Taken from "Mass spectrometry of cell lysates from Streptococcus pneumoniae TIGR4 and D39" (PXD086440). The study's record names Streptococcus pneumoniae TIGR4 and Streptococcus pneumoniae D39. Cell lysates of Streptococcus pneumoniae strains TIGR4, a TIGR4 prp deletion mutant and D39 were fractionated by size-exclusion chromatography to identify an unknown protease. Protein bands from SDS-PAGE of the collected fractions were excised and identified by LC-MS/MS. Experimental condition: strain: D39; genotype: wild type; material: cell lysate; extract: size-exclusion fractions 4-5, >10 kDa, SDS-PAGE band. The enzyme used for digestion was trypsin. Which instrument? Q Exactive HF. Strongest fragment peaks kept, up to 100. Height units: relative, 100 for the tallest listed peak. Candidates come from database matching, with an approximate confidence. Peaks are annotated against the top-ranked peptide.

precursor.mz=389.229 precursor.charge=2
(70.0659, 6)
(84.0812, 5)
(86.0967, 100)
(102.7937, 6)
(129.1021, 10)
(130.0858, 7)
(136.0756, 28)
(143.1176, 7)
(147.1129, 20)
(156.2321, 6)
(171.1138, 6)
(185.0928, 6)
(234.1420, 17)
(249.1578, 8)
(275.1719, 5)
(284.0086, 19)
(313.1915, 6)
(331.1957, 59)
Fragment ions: 147.1129 y1, 234.1420 y2, 331.1957 y3, 171.1138 b2, 129.1021 y1-H2O, 130.0858 y1-NH3, 313.1915 y3-H2O, 143.1176 a2, 185.0928 int(PS), 70.0659 immonium P, 84.0812 immonium K-NH3, 86.0967 immonium L/I, 136.0756 immonium Y
ID: LGLYPSK (strong, 90%)
Monoisotopic mass: 776.4432 Da; Explained intensity: 86%; Bonds covered: 4 of 6; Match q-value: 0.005; Protein: CTP synthase (pyrG, Q97S93); Protein positions: 434-440; Protein's organism: Streptococcus pneumoniae; Neutral mass: 776.443 Da; Residues the ladder does not order: L1-G2, L3-Y4